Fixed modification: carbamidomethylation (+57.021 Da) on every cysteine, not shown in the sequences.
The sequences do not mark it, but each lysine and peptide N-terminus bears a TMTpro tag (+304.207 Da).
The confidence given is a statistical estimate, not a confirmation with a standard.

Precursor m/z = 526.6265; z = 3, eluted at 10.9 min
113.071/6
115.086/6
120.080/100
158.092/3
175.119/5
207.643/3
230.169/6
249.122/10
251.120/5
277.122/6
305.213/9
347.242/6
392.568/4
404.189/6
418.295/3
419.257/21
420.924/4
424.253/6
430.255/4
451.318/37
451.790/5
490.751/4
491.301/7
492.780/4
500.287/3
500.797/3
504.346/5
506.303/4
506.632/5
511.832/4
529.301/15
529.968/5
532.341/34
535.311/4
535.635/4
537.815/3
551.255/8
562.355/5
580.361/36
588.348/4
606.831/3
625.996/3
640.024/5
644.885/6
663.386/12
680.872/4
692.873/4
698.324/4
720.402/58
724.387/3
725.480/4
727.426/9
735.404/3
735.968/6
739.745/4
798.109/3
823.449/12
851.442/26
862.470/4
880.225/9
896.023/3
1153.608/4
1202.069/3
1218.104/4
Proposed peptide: NLMGMFEK (confidence 0.99)
Modified residues: only the fixed ones; Molecular formula: C58[13C]14H118N12[15N]4O18S2; Calculated mass: 1576.8603 Da; Error: -1.6 ppm; Backbone bonds with an ion: 7 of 7; Protein: Rab GDP dissociation inhibitor alpha (GDI1, P31150); Protein's organism: Homo sapiens; Measured neutral mass: 1576.858 Da; Cleavage: one end was not made by the enzyme; Residues whose order the peaks leave open: none
Assigned peaks: F immonium = 120.080, tag ion = 305.213, b(1) = 419.257, y(1) = 451.318, a(2) = 504.346, b(2) = 532.341, y(2)-H2O = 562.355, y(2) = 580.361, b(3) = 663.386, b(4) = 720.402, y(3) = 727.426, a(5) = 823.449, b(5) = 851.442

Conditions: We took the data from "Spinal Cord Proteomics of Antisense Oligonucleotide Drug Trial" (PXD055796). The sample was sourced from Homo sapiens. Conditions of this sample: run type: fraction series; material: spinal cord tissue; extract: high-pH reversed-phase peptide fraction; fraction: 25. Protease for the digest: trypsin. Data were collected with HCD fragmentation on Orbitrap Astral.